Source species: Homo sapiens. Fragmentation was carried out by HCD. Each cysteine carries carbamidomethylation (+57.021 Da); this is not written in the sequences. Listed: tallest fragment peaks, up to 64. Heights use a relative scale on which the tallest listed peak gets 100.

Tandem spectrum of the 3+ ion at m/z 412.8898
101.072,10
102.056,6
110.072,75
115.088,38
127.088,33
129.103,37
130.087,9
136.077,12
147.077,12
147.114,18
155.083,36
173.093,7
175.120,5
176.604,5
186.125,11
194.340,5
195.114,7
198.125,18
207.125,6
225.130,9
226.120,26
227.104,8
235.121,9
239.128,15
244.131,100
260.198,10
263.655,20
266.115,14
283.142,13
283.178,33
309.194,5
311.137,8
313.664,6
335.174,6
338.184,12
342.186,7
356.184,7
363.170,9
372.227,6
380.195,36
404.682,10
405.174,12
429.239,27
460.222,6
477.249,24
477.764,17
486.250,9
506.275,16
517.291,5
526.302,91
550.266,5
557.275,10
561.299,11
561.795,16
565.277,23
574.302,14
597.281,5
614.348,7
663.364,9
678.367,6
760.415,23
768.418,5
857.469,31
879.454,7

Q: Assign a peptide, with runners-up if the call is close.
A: PQGPPPHPGKPQ, 99%

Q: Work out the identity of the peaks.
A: 147.08 [y(1)], 244.13 [y(2)], 372.23 [y(3)], 526.30 [y(5)], 263.66 [y(5)++], 663.36 [y(6)], 760.42 [y(7)], 857.47 [y(8)], 429.24 [y(8)++], 477.76 [y(9)++], 506.28 [y(10)++], 226.12 [b(2)], 283.14 [b(3)], 380.20 [b(4)], 477.25 [b(5)], 574.30 [b(6)], 356.18 [b(7)++], 227.10 [y(2)-NH3], 561.80 [y(11)-NH3++], 266.12 [b(3)-NH3], 363.17 [b(4)-NH3], 460.22 [b(5)-NH3], 557.28 [b(6)-NH3], 198.13 [a(2)], 127.09 [int. GP-CO], 155.08 [int. GP], 186.13 [int. GK], 195.11 [int. PP], 207.13 [int. PH-CO], 235.12 [int. PH], 283.18 [int. PGK], 486.25 [int. PPHPG], 517.29 [int. PHPGK], 614.35 [int. PPHPGK], 101.07 [imm(Q)], 110.07 [imm(H)]

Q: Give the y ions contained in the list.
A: y1, y2, y3, y5, y6, y7, y8, y9 and y10.

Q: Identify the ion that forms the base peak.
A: The m/z 244.131 peak is y(2), meaning the last 2 residues (PQ), charge 1+.